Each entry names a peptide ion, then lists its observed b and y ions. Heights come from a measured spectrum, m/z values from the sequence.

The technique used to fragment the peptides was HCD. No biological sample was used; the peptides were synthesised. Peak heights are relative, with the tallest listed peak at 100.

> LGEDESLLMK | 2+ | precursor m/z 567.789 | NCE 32
BEGIN PEAKS
- 147.113[41] <y1>
- 171.113[36] <b2>
- 278.153[28] <y2>
- 300.155[10] <b3>
- 391.237[15] <y3>
- 415.182[13] <b4>
- 504.321[30] <y4>
- 591.353[25] <y5>
- 631.257[3] <b6>
- 720.396[6] <y6>
- 744.341[2] <b7>
- 835.423[29] <y7>
- 964.466[42] <y8>
- 988.466[1] <b9>
- 1021.487[100] <y9>
END PEAKS

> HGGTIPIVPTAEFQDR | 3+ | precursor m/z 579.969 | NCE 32
BEGIN PEAKS
- 175.119[100] <y1>
- 195.088[7] <b2>
- 252.109[3] <b3>
- 282.150[23] <b6(2+)>
- 290.146[4] <y2>
- 353.157[6] <b4>
- 433.704[3] <y7(2+)>
- 466.241[88] <b5>
- 482.230[48] <y8(2+)>
- 487.277[5] <b10(2+)>
- 531.764[6] <y9(2+)>
- 563.294[4] <b6>
- 565.273[9] <y4>
- 587.317[1] <b12(2+)>
- 676.378[28] <b7>
- 694.315[9] <y5>
- 765.353[18] <y6>
- 775.446[14] <b8>
- 866.400[24] <y7>
- 963.453[83] <y8>
END PEAKS

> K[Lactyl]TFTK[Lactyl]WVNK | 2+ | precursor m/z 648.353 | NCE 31
BEGIN PEAKS
- 147.113[58] <y1>
- 261.156[100] <y2>
- 302.171[62] <b2>
- 360.224[35] <y3>
- 449.239[30] <b3>
- 546.303[43] <y4>
- 550.287[12] <b4>
- 746.420[34] <y5>
- 750.403[6] <b5>
- 847.467[45] <y6>
- 936.483[2] <b6>
- 994.536[91] <y7>
- 1149.594[3] <b8>
END PEAKS

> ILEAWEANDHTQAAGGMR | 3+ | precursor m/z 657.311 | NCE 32
BEGIN PEAKS
- 175.119[34] <y1>
- 227.175[100] <b2>
- 306.159[1] <y2>
- 345.671[5] <y7(2+)>
- 363.181[16] <y3>
- 420.202[26] <y4>
- 427.255[4] <b4>
- 464.725[3] <y9(2+)>
- 491.239[31] <y5>
- 522.238[11] <y10(2+)>
- 562.277[22] <y6>
- 579.259[8] <y11(2+)>
- 614.778[29] <y12(2+)>
- 679.299[69] <y13(2+)>
- 690.335[33] <y7>
- 772.339[61] <y14(2+)>
- 791.383[48] <y8>
- 807.858[34] <y15(2+)>
- 872.379[51] <y16(2+)>
- 928.442[24] <y9>
- 928.921[4] <y17(2+)>
- 1042.484[1] <b9>
- 1043.469[27] <y10>
- 1157.512[15] <y11>
- 1228.549[31] <y12>
- 1357.591[2] <y13>
END PEAKS

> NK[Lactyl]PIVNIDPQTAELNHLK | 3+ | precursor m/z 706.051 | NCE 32
BEGIN PEAKS
- 147.113[16] <y1>
- 260.197[7] <y2>
- 315.166[100] <b2>
- 397.256[4] <y3>
- 412.219[3] <b3>
- 463.259[1] <y8(2+)>
- 525.303[5] <b4>
- 527.288[1] <y9(2+)>
- 575.814[12] <y10(2+)>
- 624.372[13] <b5>
- 624.383[13] <y5>
- 689.870[5] <y12(2+)>
- 796.426[3] <y14(2+)>
- 824.462[9] <y7>
- 901.494[4] <y16(2+)>
- 925.510[16] <y8>
- 1150.621[22] <y10>
- 1191.637[1] <b10>
- 1265.648[6] <y11>
- 1378.733[1] <y12>
- 1492.764[1] <b13>
- 1492.775[1] <y13>
- 1591.844[1] <y14>
END PEAKS

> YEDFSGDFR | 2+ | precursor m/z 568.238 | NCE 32
BEGIN PEAKS
- 175.119[64] <y1>
- 293.113[24] <b2>
- 322.187[64] <y2>
- 408.140[30] <b3>
- 437.214[13] <y3>
- 494.236[18] <y4>
- 581.268[55] <y5>
- 728.336[61] <y6>
- 843.363[100] <y7>
- 972.406[35] <y8>
END PEAKS